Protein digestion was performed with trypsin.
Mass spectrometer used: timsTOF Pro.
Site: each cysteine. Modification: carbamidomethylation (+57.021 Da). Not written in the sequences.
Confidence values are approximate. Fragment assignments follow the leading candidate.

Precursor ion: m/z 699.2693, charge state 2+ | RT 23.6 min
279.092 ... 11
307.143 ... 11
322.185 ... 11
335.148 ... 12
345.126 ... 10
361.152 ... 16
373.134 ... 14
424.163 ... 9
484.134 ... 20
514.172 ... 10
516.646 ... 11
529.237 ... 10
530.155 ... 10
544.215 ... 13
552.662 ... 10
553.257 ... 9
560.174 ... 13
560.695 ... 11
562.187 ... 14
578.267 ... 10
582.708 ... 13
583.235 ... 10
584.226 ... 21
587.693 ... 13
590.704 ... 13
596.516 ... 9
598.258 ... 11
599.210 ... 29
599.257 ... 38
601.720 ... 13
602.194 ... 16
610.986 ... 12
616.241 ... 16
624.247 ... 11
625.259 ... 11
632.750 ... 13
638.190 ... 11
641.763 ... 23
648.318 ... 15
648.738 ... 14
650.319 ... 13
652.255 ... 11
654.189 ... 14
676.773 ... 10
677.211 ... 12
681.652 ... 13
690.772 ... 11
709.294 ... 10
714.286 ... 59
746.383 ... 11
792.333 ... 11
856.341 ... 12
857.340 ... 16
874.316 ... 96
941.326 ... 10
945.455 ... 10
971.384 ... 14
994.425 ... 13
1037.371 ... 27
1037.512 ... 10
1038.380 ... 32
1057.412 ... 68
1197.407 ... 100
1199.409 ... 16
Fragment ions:
ion	m/z
y8	1197.407
y6	874.316
y5	714.286
y4	599.257
y7 isotope	1038.380
y8^2	599.210
y7	1037.371
b3	361.152
y9^2	648.738
y2	335.148
Call: TVCYCDTYCR, probability 99%
PTMs: only the fixed ones
Chemical formula: C56H84N16O20S3
Monoisotopic mass: 1396.5210 Da
Mass error: +2.2 ppm
Cleavages seen: 7 of 9
Neutral mass: 1396.524 Da